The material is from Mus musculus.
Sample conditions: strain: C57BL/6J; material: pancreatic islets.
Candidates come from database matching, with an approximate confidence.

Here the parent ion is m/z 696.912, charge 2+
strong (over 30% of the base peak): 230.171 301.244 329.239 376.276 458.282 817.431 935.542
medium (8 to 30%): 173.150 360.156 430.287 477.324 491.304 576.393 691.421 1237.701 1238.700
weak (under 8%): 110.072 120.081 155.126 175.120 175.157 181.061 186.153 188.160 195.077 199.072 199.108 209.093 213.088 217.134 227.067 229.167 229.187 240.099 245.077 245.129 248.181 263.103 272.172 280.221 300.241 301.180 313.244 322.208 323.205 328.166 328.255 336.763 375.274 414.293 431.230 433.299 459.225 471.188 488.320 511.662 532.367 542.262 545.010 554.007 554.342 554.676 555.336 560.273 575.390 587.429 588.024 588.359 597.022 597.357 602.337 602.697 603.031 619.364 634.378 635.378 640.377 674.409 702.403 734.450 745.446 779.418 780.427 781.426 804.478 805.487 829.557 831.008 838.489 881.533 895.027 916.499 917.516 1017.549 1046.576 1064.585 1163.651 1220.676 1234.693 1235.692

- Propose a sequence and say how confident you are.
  {"(tmt)-VQ(deam)PFN(deam)VTK(tmt)": "99%"}

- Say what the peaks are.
  imm. F 120.08; int PF-CO 217.13; tag ion 230.17; int PF 245.13; int FN(deam) 263.10; a1 301.24; b1 329.24; int PFN(deam) 360.16; y1 376.28; a2 430.29; b2 458.28; int PFN(deam)V 459.23; y2 477.32; b3 555.34; int PFN(deam)VT 560.27; y3 576.39; a4 674.41; y4 691.42; b4 702.40; b5 817.43; y5 838.49; b6 916.50; b6 13C 917.52; y6 935.54; b7 1017.55; y7-H2O 1046.58; y7 1064.59

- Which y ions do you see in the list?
  y1, y2, y3, y4, y5, y6 and y7.

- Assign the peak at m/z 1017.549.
  m/z 1017.549, ion b7, the first 7 residues (VQPFNVT), charge 1+.

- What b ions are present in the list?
  b1, b2, b3, b4, b5, b6 and b7.

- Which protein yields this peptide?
  Lysosome-associated membrane glycoprotein 2 (Lamp2, P17047), residues 357 to 364.